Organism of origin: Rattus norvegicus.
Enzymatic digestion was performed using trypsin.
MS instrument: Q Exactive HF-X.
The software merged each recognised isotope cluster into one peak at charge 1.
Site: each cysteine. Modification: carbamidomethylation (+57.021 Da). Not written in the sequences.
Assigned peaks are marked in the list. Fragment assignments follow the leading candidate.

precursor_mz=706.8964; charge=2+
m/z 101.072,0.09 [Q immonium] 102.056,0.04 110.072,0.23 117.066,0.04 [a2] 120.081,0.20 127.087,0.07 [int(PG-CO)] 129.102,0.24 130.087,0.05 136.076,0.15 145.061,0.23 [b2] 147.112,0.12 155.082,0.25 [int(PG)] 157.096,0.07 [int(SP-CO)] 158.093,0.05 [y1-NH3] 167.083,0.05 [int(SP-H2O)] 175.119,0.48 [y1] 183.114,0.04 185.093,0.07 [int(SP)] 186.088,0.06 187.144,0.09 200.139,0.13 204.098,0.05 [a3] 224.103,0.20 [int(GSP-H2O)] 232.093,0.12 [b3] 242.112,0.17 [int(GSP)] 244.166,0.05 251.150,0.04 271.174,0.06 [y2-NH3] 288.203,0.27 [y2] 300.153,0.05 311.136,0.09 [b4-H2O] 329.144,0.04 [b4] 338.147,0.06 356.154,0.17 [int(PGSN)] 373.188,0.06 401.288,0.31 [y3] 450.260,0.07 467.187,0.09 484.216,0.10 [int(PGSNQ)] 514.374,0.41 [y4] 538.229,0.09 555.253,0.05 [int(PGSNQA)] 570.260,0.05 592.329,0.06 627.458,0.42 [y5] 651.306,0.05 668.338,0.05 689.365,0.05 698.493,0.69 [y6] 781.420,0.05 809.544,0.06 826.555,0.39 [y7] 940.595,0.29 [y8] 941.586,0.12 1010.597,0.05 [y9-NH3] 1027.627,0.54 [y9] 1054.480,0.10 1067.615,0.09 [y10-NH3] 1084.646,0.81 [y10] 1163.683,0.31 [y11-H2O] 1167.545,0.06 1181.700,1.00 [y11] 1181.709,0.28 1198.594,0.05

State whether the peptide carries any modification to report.
No, nothing to report.

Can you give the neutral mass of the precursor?
Multiplying (m/z − 1.00728) by 2 gives a neutral mass of 1411.778 Da.

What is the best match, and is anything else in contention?
SGSPGSNQALLLLR, 99%

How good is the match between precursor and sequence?
By calculation the m/z is 706.8964, which means an error of -0.1 ppm.

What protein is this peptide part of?
Leucine-rich PPR motif-containing protein, mitochondrial (Lrpprc, Q5SGE0), residues 114 to 127.

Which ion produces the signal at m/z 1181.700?
It is y11 at m/z 1181.700: the last 11 residues (PGSNQALLLLR), charge 1+.

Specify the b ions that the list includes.
b2, b3 and b4.